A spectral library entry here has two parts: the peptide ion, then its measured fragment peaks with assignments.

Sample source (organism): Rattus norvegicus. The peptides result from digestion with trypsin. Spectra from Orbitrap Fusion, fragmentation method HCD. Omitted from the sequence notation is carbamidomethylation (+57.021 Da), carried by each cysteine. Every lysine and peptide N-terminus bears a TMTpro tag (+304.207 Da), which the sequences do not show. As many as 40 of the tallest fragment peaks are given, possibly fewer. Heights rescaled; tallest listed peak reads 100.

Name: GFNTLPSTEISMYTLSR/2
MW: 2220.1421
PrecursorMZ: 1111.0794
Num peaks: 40
136.076 10 immonium Y
158.093 12 y1-NH3
175.119 26 y1
230.170 22
233.181 13
268.129 10
305.214 24 whole tag
362.236 55 b1
397.172 13
415.183 22 int(PSTE)
451.320 20
476.283 9 y4
481.309 20 a2
509.304 25 b2
528.267 12 int(PSTEI)
623.347 57 b3
639.346 11 y5
680.369 17
680.405 9
696.400 21 a4
706.385 31 b4-H2O
722.710 12
724.395 57 b4
793.454 11
809.483 20 a5
819.469 13 b5-H2O
837.478 50 b5
857.418 10 y7
970.503 22 y8
1367.667 16
1384.677 45 y12
1385.680 100
1498.767 14
1599.810 13
1713.854 11
2044.991 12
2050.015 11
2061.018 20
2065.019 11
2067.033 37
Certainty: secure

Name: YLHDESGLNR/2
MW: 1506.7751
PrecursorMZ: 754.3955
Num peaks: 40
158.093 6 y1-NH3
175.119 30 y1
212.376 8
212.385 7
212.411 7
212.416 7
230.170 8
251.150 6 int(LH)
253.093 12 int(HD)
255.109 5
272.135 13 y2-NH3
305.214 15 whole tag
366.177 6 int(LHD)
417.227 10
440.283 29 a1
459.267 10 y4
468.278 56 b1
528.290 6 y5-H2O
546.300 46 y5
553.367 5 a2
553.776 5 b7++
581.362 29 b2
639.274 5
657.332 17 y6-H2O
675.342 100 y6
718.421 7 b3
773.341 5 y7-NH3
790.370 13 y7
833.448 14 b4
927.429 15 y8
1040.513 13 y9
1329.625 7
1330.624 11
1334.643 9
1335.643 14
1346.646 19
1347.646 35
1350.653 10
1351.659 20
1352.664 43
Certainty: secure

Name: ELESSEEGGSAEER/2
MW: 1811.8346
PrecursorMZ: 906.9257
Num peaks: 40
158.093 17 y1-NH3
175.119 77 y1
212.323 10
212.329 16
230.170 19
269.124 9
287.135 13 y2-NH3
304.161 91 y2
305.214 11 whole tag
406.262 25 a1
434.257 100 b1
504.241 9 y4
519.346 9 a2
547.341 34 b2
648.295 14 y6
648.390 10 a3
676.384 45 b3
705.316 85 y7
763.416 18 b4
816.349 8 y8-H2O
832.438 12 b5-H2O
834.359 41 y8
850.449 10 b5
963.402 10 y9
979.490 18 b6
1050.433 16 y10
1108.532 11 b7
1137.466 51 y11
1266.508 16 y12
1379.592 44 y13
1583.680 10
1634.685 22
1638.709 9
1639.705 18
1640.703 23
1651.705 38
1652.706 74
1655.714 30
1656.719 49
1657.723 71
Certainty: secure

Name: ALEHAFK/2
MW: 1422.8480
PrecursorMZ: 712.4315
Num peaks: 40
173.056 6
175.119 14
209.104 9 int(HA)
230.171 38
232.177 6
233.181 15
267.109 7 int(EH)
305.215 33 whole tag
338.161 6
348.257 31 a1
376.252 100 b1
384.188 8
388.288 12
451.320 55 y1
461.341 8 a2
489.336 48 b2
491.279 9
590.384 14 a3
598.389 55 y2
618.379 80 b3
669.426 48 y3
727.443 26 a4
755.438 59 b4
798.480 9 a5
806.485 35 y4
826.475 35 b5
933.480 21
935.527 6 y5
945.549 7 a6
973.544 15 b6
1048.610 8 y6
1262.706 10
1263.604 7
1263.707 19
1266.717 13
1267.614 8
1267.719 15
1268.621 8
1268.723 26
1269.623 9
Certainty: secure